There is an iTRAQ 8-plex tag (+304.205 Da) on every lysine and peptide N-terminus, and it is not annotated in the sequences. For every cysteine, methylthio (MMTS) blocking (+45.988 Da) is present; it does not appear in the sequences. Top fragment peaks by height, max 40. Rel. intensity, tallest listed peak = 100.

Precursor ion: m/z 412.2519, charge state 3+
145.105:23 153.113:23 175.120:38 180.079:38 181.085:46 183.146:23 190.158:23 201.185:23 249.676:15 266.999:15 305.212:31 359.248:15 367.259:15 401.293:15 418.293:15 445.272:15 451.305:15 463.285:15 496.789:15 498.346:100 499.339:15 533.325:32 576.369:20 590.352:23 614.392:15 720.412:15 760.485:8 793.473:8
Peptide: LDGFPLLR [99%]
PTMs: only the fixed ones
Mass error: -4.0 ppm
Cleavages seen: 6 of 7
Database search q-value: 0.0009
From protein: U2 small nuclear ribonucleoprotein A' (SNRPA1, P09661)
Protein positions: 57-64
Observed mass: 1233.734 Da
Assigned peaks:
175.120,y1 +R
401.293,y3 +LL
498.346,y4 +P
249.676,y4 2+
418.293,b1 +L
533.325,b2 +D
590.352,b3 +G

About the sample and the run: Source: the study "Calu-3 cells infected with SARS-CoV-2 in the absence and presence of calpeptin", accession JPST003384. Material from Homo sapiens was analysed. Sample conditions: strain: Calu-3; material: cells. Digestion of the proteins employed trypsin. MS instrument: TripleTOF 5600.